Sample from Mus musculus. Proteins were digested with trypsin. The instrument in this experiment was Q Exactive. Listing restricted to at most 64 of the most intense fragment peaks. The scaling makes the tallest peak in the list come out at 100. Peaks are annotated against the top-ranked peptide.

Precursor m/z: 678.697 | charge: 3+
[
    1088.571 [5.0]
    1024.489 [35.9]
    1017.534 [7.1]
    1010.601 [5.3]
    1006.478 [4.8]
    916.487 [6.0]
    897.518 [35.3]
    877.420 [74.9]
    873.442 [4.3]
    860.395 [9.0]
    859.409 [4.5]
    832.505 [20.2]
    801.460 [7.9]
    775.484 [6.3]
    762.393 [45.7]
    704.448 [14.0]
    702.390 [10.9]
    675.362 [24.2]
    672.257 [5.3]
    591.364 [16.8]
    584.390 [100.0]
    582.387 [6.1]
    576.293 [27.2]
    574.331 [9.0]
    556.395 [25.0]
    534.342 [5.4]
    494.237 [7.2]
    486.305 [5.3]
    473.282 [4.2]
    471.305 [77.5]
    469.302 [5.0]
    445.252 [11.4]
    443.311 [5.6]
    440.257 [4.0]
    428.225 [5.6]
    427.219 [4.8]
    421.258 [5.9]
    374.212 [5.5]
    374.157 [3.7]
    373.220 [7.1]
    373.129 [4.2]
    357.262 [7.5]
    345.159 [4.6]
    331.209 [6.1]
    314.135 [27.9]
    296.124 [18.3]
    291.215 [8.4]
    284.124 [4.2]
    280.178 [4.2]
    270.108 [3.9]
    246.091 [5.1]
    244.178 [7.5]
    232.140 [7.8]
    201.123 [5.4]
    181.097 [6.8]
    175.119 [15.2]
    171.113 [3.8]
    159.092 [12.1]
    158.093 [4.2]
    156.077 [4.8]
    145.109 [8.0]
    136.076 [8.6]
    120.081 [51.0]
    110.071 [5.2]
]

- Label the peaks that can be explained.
  175.119 is y1+, 232.140 is y2+, 331.209 is y3+, 445.252 is y4+, 576.293 is y5+, 675.362 is y6+, 762.393 is y7+, 877.420 is y8+, 1024.489 is y9+, 244.178 is b1+, 357.262 is b2+, 471.305 is b3+, 584.390 is b4+, 897.518 is b7+, 1010.601 is b8+, 158.093 is y1-NH3+, 428.225 is y4-NH3+, 859.409 is y8-H2O+, 860.395 is y8-NH3+, 1006.478 is y9-H2O+, 443.311 is a3+, 556.395 is a4+, 246.091 is int(MN), 296.124 is int(PTD-H2O), 314.135 is int(PTD), 345.159 is int(VMN), 427.219 is int(LPTD), 120.081 is imm(F), 145.109 is intact tag

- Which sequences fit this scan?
  [+144.1021]-VLNLPTDLFN[+0.9840]SVMNVGR (prob. 0.99)

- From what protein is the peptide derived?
  Ropporin-1 (Ropn1, Q9ESG2), residues 96 to 112.